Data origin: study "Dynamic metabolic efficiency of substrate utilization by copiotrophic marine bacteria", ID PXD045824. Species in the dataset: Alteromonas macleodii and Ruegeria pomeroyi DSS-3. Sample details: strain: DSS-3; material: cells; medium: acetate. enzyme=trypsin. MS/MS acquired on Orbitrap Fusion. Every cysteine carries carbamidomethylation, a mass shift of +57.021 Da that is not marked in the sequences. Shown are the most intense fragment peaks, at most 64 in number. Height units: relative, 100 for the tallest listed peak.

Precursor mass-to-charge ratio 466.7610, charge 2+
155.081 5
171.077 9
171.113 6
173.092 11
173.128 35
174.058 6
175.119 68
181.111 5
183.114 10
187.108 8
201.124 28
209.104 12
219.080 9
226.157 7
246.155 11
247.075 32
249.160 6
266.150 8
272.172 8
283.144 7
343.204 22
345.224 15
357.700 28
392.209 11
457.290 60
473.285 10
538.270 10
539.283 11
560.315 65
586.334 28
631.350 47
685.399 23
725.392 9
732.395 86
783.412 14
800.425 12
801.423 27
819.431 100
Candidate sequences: {"ISTASQVAR": 0.99}
Molecular formula: C38H69N13O14
Matched intensity: 63%
Backbone bonds with an ion: 8 of 8
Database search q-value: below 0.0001
From protein: Membrane protein, putative (SPO2749, Q5LPV0)
Species: Ruegeria pomeroyi
Order taken from the database: none
Peak identities:
* 155.081 = int TA-H2O
* 171.113 = int VA
* 173.092 = int TA
* 173.128 = a2
* 175.119 = y1
* 183.114 = b2-H2O
* 201.124 = b2
* 246.155 = y2
* 345.224 = y3
* 357.700 = y7-H2O²⁺
* 473.285 = y4
* 560.315 = y5
* 631.350 = y6
* 732.395 = y7
* 801.423 = y8-H2O
* 819.431 = y8